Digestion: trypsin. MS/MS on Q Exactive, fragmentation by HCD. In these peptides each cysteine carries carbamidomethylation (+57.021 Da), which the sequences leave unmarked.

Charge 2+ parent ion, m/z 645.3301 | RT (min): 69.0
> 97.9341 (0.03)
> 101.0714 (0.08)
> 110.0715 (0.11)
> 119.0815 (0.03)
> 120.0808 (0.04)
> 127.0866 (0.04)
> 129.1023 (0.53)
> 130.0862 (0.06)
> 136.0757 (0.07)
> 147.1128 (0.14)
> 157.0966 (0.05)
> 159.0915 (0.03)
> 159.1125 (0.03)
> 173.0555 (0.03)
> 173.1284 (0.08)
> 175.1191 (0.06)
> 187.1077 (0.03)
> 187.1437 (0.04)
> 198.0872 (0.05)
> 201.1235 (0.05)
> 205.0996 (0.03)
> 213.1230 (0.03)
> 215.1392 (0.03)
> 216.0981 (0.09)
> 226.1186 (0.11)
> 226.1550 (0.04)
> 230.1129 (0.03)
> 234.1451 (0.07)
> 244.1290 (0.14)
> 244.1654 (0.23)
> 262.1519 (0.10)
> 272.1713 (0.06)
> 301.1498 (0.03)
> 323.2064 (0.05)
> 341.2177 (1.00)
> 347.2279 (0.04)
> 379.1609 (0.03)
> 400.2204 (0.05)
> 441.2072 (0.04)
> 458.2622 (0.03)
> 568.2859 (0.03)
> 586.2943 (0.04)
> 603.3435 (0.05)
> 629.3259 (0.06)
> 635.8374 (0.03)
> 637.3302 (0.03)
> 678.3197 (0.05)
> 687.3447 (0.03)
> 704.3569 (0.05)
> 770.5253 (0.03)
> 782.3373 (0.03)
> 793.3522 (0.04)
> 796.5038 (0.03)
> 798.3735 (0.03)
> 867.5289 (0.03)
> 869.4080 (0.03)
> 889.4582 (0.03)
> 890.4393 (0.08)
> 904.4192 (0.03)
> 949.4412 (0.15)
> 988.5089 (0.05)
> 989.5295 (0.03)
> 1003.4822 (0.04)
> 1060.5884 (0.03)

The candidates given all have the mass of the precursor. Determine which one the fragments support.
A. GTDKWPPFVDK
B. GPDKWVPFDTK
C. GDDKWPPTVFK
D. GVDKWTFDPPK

GVDKWTFDPPK, option D.

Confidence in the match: 99%
Interpreted peaks: 120.0808 imm F, 129.1023 a2, 130.0862 y1-NH3, 147.1128 y1, 157.0966 b2, 159.0915 imm W, 226.1550 y2-H2O, 244.1290 a3, 244.1654 y2, 323.2064 y3-H2O, 341.2177 y3, 400.2204 b4, 568.2859 b5-H2O, 586.2943 b5, 687.3447 b6, 704.3569 y6, 890.4393 y7, 949.4412 b8